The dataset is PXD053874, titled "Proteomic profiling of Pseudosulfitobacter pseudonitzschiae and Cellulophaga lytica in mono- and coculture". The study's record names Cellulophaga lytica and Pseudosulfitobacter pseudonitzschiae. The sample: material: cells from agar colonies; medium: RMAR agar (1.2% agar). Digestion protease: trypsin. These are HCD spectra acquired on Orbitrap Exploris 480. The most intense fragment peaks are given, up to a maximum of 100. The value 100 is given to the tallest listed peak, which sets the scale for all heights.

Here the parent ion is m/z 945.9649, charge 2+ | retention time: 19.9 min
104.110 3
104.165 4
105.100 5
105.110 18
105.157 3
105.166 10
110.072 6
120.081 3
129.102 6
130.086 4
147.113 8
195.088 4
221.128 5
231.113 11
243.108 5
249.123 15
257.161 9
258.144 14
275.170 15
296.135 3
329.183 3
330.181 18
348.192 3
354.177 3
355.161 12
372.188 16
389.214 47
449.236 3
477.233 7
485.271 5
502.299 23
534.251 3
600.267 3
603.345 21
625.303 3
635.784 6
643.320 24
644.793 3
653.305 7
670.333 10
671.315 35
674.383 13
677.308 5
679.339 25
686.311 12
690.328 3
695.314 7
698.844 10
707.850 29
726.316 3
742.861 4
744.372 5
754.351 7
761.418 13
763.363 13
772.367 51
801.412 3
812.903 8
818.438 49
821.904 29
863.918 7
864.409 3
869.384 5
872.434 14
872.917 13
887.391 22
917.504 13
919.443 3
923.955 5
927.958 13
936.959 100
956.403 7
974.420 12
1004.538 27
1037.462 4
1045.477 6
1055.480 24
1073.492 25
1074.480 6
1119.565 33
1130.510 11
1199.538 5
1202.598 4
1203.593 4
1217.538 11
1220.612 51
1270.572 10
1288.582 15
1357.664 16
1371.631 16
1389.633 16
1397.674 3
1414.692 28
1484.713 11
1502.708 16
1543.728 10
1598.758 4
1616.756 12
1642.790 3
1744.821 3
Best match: FTVEGHTDSVGSATLNQK, secure, 99%
Formula: C80H127N23O30
Calculated mass: 1889.9119 Da
Share of listed intensity explained: 91%
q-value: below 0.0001
Protein match: OmpA/MotB domain protein (Celly_1243, F0RGP2)
Taxon: Cellulophaga lytica
Residues whose order the peaks leave open: none
Marked peaks:
| m/z | ion |
|---|---|
| 110.072 | imm. H |
| 120.081 | imm. F |
| 129.102 | y1-H2O |
| 130.086 | y1-NH3 |
| 147.113 | y1 |
| 195.088 | internal GH |
| 221.128 | a2 |
| 231.113 | b2-H2O |
| 243.108 | internal NQ |
| 249.123 | b2 |
| 257.161 | y2-H2O |
| 258.144 | y2-NH3 |
| 275.170 | y2 |
| 296.135 | internal GHT |
| 329.183 | internal TLN |
| 330.181 | b3-H2O |
| 348.192 | b3 |
| 372.188 | y3-NH3 |
| 389.214 | y3 |
| 449.236 | a4 |
| 477.233 | b4 |
| 485.271 | y4-NH3 |
| 502.299 | y4 |
| 534.251 | b5 |
| 600.267 | b12-H2O²⁺ |
| 603.345 | y5 |
| 635.784 | b13-H2O²⁺ |
| 643.320 | a6 |
| 644.793 | b13²⁺ |
| 653.305 | b6-H2O |
| 670.333 | y13-H2O²⁺ |
| 671.315 | b6 |
| 674.383 | y6 |
| 679.339 | y13²⁺ |
| 686.311 | b14-H2O²⁺ |
| 695.314 | b14²⁺ |
| 698.844 | y14-H2O²⁺ |
| 707.850 | y14²⁺ |
| 742.861 | b15-H2O²⁺ |
| 744.372 | a7 |
| 754.351 | b7-H2O |
| 761.418 | y7 |
| 763.363 | y15-H2O²⁺ |
| 772.367 | b7 |
| 801.412 | y8-NH3 |
| 812.903 | y16-H2O²⁺ |
| 818.438 | y8 |
| 821.904 | y16²⁺ |
| 869.384 | b8-H2O |
| 872.434 | y17²⁺ |
| 872.917 | b17²⁺ |
| 887.391 | b8 |
| 917.504 | y9 |
| 936.959 | precursor-H2O²⁺ |
| 956.403 | b9-H2O |
| 974.420 | b9 |
| 1004.538 | y10 |
| 1055.480 | b10-H2O |
| 1073.492 | b10 |
| 1119.565 | y11 |
| 1130.510 | b11 |
| 1199.538 | b12-H2O |
| 1202.598 | y12-H2O |
| 1203.593 | y12-NH3 |
| 1217.538 | b12 |
| 1220.612 | y12 |
| 1270.572 | b13-H2O |
| 1288.582 | b13 |
| 1357.664 | y13 |
| 1371.631 | b14-H2O |
| 1389.633 | b14 |
| 1397.674 | y14-NH3 |
| 1414.692 | y14 |
| 1484.713 | b15-H2O |
| 1502.708 | b15 |
| 1543.728 | y15 |
| 1598.758 | b16-H2O |
| 1616.756 | b16 |
| 1642.790 | y16 |
| 1744.821 | b17 |